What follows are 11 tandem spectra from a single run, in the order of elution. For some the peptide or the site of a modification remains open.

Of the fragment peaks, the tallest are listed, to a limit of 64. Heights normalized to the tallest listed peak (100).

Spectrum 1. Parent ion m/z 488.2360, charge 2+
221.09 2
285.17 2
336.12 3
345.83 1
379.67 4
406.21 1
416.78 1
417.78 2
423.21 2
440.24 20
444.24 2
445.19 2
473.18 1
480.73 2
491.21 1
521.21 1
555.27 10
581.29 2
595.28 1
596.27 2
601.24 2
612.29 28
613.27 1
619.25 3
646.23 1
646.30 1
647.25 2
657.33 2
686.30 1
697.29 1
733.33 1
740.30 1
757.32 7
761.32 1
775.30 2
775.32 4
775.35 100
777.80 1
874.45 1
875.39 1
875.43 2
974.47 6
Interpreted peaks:
- 775.35: y6
- 612.29: y5
- 440.24: y3
- 555.27: y4
- 379.67: y6-NH3 2+
- 336.12: YGD internal
- 423.21: y3-NH3
- 221.09: YG internal
- 473.18: YGDH internal
Interpretation: TVYGDHQR
P(correct): 0.99

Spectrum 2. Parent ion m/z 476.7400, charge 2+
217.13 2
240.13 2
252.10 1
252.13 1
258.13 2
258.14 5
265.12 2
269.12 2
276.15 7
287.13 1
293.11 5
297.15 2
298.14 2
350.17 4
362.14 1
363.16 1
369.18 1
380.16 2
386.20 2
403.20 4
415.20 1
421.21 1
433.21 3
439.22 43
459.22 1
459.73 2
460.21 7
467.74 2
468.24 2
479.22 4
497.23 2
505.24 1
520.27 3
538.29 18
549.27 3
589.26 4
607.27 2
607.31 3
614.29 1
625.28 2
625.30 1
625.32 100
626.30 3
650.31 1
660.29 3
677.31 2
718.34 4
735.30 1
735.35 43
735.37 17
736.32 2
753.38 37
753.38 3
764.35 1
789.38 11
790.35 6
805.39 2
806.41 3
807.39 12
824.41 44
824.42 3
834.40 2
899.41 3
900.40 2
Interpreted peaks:
- 625.32: y5
- 824.41: y7
- 439.22: y3
- 753.38: y6
- 538.29: y4
- 735.37: y6-H2O
- 807.39: y7-NH3
- 276.15: y2
- 258.14: y2-H2O
- 293.11: YE internal
- 607.31: y5-H2O
- 806.41: y7-H2O
- 660.29: b7-NH3
- 386.20: AQSV internal
- 269.12: AQS-H2O internal
- 265.12: YE-CO internal
- 497.23: b6-NH3
- 467.74: p-H2O 2+
- 287.13: AQS internal
- 421.21: y3-H2O
- 415.20: b5
Interpretation: GAAQSVYEK
P(correct): 0.99

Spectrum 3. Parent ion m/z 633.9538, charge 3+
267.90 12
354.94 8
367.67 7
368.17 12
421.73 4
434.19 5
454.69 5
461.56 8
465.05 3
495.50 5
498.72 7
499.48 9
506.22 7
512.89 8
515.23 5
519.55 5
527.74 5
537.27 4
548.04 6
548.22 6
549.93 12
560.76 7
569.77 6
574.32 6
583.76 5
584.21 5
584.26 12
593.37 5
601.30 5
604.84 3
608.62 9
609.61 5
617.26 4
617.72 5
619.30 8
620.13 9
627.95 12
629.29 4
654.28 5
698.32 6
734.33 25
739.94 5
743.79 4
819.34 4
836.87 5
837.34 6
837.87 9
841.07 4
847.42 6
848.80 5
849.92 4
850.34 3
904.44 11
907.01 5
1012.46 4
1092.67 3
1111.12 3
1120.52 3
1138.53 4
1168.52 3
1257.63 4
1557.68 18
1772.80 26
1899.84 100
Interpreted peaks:
- 734.33: y6
- 1557.68: y13
- 627.95: p-H2O 3+
- 904.44: y8
- 506.22: b5
- 560.76: y10 2+
- 498.72: b9 2+
- 367.67: y6 2+
- 847.42: y7
- 583.76: b11 2+
- 836.87: y14 2+
- 434.19: b8 2+
- 515.23: VDYH internal
- 617.26: y5-H2O
- 629.29: y11 2+
- 1120.52: y10
Interpretation: GAVDYHHSEGLVETDDR
P(correct): 0.99

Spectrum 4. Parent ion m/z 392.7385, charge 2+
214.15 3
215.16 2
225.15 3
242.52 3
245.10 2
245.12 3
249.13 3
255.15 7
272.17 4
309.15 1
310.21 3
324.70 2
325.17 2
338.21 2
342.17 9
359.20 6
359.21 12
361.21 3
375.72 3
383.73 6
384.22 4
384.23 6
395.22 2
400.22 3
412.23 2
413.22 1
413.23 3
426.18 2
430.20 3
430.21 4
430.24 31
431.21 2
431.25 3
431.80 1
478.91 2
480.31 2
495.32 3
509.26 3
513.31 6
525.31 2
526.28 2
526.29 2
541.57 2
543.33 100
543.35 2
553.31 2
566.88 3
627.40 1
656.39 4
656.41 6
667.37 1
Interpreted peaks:
- 543.33: y5
- 430.24: y4
- 359.21: y3
- 342.17: y3-NH3
- 255.15: y2-NH3
- 656.41: y6
- 383.73: p-H2O 2+
- 384.22: p-NH3 2+
- 272.17: y2
- 214.15: a2
- 526.29: y5-NH3
- 338.21: b3-NH3
- 412.23: y4-H2O
- 525.31: y5-H2O
- 413.22: y4-NH3
Interpretation: QLLASPR
P(correct): 0.99

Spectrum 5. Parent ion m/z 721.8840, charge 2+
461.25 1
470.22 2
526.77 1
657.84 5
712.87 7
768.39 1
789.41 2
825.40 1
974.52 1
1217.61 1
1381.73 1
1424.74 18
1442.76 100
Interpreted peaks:
- 1442.76: p
- 712.87: p-H2O 2+
- 657.84: y12 2+
- 470.22: b4
- 789.41: y7
- 1217.61: y11
- 768.39: b7
- 461.25: y4
Interpretation: KPEDALNTINATR
P(correct): 0.90

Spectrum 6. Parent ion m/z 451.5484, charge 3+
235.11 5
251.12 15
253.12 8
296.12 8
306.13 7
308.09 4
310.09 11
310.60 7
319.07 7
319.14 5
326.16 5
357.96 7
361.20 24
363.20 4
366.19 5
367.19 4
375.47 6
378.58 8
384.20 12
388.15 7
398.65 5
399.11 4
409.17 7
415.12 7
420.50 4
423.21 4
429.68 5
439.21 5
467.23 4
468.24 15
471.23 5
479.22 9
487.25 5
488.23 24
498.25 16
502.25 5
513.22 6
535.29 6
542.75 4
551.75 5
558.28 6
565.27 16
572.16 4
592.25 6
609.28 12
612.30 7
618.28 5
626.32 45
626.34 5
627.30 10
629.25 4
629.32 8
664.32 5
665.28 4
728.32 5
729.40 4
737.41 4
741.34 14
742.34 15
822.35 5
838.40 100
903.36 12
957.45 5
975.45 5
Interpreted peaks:
- 838.40: y6
- 626.32: y4
- 488.23: y7 2+
- 361.20: y2
- 498.25: y3
- 251.12: a2
- 741.34: y5
- 609.28: y4-NH3
- 384.20: FVH internal
- 479.22: y7-H2O 2+
- 612.30: b5
- 957.45: y7-H2O
- 975.45: y7
Interpretation: MFVHPDQHWR
P(correct): 0.99

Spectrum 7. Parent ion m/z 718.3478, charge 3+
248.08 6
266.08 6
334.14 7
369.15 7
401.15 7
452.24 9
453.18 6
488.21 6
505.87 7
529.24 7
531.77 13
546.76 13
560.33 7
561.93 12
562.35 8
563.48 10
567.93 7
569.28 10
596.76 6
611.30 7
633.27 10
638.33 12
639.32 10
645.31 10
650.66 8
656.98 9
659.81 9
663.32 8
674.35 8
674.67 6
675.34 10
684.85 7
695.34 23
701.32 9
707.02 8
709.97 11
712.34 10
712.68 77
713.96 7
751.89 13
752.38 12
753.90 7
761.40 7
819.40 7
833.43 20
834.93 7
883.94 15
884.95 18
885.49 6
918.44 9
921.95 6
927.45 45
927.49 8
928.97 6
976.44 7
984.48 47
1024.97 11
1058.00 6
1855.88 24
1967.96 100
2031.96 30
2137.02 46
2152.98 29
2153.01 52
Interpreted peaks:
- 1967.96: y17
- 712.68: p-NH3 3+
- 984.48: y17 2+
- 927.45: y16 2+
- 695.34: y12 2+
- 833.43: y14 2+
- 883.94: y15 2+
- 531.77: y9 2+
- 751.89: y13 2+
- 638.33: y11 2+
- 712.34: p-H2O 3+
- 633.27: b6-H2O
- 659.81: b12-NH3 2+
- 918.44: y16-H2O 2+
- 369.15: b4-H2O
- 488.21: b5
Interpretation: NANSTYLNGRPFGENLETR
P(correct): 0.90

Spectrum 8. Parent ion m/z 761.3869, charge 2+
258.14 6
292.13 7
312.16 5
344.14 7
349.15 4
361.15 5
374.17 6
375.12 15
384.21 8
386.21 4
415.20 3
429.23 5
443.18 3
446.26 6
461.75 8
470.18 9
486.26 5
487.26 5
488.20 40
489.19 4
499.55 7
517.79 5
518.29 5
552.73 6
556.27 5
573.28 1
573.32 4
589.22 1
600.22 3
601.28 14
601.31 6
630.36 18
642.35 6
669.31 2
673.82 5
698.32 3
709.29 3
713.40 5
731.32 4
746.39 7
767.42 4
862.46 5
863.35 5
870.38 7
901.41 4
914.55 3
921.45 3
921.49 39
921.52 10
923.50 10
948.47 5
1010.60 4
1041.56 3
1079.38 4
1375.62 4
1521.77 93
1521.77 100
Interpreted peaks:
- 1521.77: p
- 488.20: b5
- 921.49: y9
- 630.36: y6
- 375.12: b4
- 601.28: b6
- 470.18: b5-H2O
- 384.21: y7 2+
- 518.29: y10 2+ isotope
- 517.79: y10 2+
- 386.21: y3-NH3
- 767.42: y7
- 698.32: b7
- 573.28: a6
Interpretation: DSGDLIPGHGGLLDR
P(correct): 0.90

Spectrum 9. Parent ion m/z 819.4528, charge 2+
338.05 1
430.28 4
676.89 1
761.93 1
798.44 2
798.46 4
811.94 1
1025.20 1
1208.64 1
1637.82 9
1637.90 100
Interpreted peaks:
- 1637.90: p
- 798.46: y7
- 430.28: y4
- 676.89: y12 2+
- 761.93: y14 2+
- 1208.64: b11
Interpretation: DVAVILNDRPDLAAR
P(correct): 0.90

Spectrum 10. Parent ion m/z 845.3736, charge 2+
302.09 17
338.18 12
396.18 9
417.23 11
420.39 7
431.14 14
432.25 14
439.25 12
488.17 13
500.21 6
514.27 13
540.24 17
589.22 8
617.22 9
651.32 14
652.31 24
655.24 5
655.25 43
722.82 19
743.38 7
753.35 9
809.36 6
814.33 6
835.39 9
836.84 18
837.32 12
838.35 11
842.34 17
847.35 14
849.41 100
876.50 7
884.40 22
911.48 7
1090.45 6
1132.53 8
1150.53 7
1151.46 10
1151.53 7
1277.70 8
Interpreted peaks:
- 849.41: y7
- 655.25: b6
- 836.84: p-NH3 2+
- 540.24: b5
- 651.32: y5
- 431.14: EGED internal
- 338.18: y2
- 1132.53: y9-H2O
- 1151.53: y9 isotope
- 1150.53: y9
- 500.21: DWPT internal
Interpretation: [-17.0265]-QLEGEDWPTPTDYR
P(correct): 0.90

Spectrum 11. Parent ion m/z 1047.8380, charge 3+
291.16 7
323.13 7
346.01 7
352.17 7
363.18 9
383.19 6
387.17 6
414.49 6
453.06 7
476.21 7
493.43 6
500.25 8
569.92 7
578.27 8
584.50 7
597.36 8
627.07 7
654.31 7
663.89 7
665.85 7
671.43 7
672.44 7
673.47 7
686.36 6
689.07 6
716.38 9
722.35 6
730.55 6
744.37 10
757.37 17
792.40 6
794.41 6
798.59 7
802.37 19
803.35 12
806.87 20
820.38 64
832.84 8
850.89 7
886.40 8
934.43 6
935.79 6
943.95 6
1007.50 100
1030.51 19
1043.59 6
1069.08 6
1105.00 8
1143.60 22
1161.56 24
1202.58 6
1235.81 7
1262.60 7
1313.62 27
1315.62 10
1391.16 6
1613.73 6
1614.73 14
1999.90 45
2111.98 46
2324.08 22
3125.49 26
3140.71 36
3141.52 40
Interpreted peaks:
- 1007.50: y9
- 820.38: b7
- 2111.98: y21
- 1161.56: y23 2+
- 1143.60: b10
- 806.87: y15 2+
- 802.37: b7-H2O
- 1030.51: b9
- 803.35: b7-NH3
- 363.18: y3
Interpretation: NLTQEAYPILGGNASPSNSGYPAVYDVMGR
P(correct): 0.60
Other contenders: anything else [0.40]

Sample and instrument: Biological source: Caulobacter vibrioides NA1000. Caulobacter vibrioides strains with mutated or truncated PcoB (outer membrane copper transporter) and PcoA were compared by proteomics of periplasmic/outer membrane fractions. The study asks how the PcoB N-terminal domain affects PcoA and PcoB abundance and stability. The sample: strain: NA1000; medium: PYE. Protease used: trypsin. Recorded on timsTOF Pro.